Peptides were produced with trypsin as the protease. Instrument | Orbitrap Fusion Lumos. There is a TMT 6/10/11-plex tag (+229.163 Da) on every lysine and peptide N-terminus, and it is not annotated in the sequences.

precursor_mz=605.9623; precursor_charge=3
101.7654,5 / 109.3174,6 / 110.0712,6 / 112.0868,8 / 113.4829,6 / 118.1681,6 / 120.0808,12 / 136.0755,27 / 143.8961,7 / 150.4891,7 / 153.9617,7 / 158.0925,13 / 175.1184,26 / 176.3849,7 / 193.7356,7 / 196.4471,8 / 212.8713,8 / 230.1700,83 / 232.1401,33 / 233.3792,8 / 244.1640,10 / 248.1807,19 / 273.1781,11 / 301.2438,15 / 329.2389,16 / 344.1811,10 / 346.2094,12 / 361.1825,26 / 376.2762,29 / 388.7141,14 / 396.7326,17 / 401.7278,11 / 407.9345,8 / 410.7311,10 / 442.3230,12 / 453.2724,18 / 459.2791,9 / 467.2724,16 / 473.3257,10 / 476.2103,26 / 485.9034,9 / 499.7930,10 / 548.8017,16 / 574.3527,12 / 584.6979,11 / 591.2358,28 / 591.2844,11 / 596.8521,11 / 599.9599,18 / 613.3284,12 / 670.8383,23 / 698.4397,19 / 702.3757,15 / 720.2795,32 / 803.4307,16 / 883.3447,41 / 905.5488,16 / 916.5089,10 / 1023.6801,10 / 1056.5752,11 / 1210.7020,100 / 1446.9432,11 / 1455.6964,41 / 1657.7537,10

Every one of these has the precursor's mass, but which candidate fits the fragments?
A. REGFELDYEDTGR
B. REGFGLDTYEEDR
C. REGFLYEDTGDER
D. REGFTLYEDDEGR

Answer: D

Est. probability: 99%
Identified fragments: 112.09 [imm R-NH3]; 120.08 [imm F]; 136.08 [imm Y]; 158.09 [y1-NH3]; 175.12 [y1]; 230.17 [cleaved tag]; 232.14 [y2]; 361.18 [y3]; 401.73 [b5-H2O^2]; 410.73 [b5^2]; 467.27 [b6^2]; 476.21 [y4]; 548.80 [b7^2]; 591.24 [y5]; 599.96 [prec-H2O^3]; 613.33 [b8^2]; 670.84 [b9^2]; 702.38 [b4-NH3]; 720.28 [y6]; 803.43 [b5-NH3]; 883.34 [y7]; 916.51 [b6-NH3]; 1455.70 [b10]